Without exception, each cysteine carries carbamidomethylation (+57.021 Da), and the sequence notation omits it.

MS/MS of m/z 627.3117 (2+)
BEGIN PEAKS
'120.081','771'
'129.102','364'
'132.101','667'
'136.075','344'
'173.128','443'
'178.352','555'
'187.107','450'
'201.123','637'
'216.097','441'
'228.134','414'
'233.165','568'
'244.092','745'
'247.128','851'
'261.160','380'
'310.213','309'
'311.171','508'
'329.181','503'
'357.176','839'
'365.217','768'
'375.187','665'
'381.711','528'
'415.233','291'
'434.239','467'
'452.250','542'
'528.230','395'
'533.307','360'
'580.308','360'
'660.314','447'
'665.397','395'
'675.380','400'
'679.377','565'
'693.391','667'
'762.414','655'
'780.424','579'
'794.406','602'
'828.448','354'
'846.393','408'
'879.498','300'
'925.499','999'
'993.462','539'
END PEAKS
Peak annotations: 660.314 y5, 846.393 y6, 993.462 y7, 261.160 b2, 233.165 a2, 120.081 imm F
Matches:
#1 LFFWMQEPR: 0.90
Modifications: none
Molecular formula: C61H84N14O13S
Monoisotopic mass: 1252.6063 Da
Precursor mass error: +2.0 ppm
Neutral mass: 1252.609 Da
Residues the ladder does not order: L1-F2, M5-R9
Another precursor seems to contribute: QSLPPGLSVQDL/2 at m/z 627.34, with 132.101 y1, 216.097 b2, 247.128 y2, 329.181 b3, 375.187 y3, 580.308 b6, 693.391 b7, 780.424 b8, 828.448 y8, 879.498 b9, 925.499 y9

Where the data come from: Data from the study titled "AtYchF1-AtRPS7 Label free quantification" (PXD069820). Sample origin: Arabidopsis thaliana. Recorded for this sample: material: whole seedlings; time: 11 days old. The proteins were cleaved with trypsin. Tandem mass spectra were obtained on Orbitrap Fusion Lumos by means of HCD fragmentation.